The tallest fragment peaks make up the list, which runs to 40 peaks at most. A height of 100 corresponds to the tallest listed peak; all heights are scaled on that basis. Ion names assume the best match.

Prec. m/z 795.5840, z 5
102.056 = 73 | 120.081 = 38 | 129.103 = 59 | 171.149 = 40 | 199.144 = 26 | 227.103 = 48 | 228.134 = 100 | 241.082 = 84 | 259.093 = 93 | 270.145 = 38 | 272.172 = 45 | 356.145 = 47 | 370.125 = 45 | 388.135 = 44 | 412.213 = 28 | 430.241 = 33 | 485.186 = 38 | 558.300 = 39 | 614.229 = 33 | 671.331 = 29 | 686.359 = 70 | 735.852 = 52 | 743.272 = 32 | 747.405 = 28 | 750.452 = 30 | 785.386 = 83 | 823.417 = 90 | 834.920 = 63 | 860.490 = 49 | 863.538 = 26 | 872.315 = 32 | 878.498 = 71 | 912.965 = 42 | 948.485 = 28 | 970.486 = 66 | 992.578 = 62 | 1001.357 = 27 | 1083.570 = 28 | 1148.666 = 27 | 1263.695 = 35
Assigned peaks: 272.172 (y2); 430.241 (y4); 558.300 (y5); 686.359 (y6); 823.417 (y7); 412.213 (y7^2); 970.486 (y8); 1083.570 (y9); 671.331 (y11^2); 735.852 (y12^2); 785.386 (y13^2); 834.920 (y14^2); 912.965 (y16^2); 948.485 (y17^2); 878.498 (b8); 270.145 (b3-H2O); 747.405 (b7-H2O); 860.490 (b8-H2O); 171.149 (int. VV-CO); 199.144 (int. VV); 227.103 (int. PE); 228.134 (int. AGV); 241.082 (int. EE-H2O); 259.093 (int. EE); 356.145 (int. PEE); 370.125 (int. EEE-H2O); 388.135 (int. EEE); 485.186 (int. PEEE); 614.229 (int. PEEEE); 743.272 (int. PEEEEE); 102.056 (imm. E); 120.081 (imm. F)
Hits:
1. STVFKTTIPEEEEEEEEAAGVVVEEELFHQQGTPR 90%
Mods: none
Precursor error: +2.1 ppm
Explained intensity: 84%
Source protein: Lamin-B1 (LMNB1, P20700)
Protein's organism: Homo sapiens
Observed mass: 3972.884 Da
Order not fixed by the main ion series: S1-I8, P9-A18, G20-V21, G32-T33, P34-R35

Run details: Sample species: Homo sapiens. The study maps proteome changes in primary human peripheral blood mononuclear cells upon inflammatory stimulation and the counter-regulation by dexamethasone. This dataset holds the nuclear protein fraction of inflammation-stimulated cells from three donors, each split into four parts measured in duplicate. Sample conditions: material: peripheral blood mononuclear cells; treatment: inflammatory stimulation; extract: nuclear proteins; method: Q Exactive LC-MS/MS. Proteolysis: trypsin. Tandem mass spectra were obtained by HCD.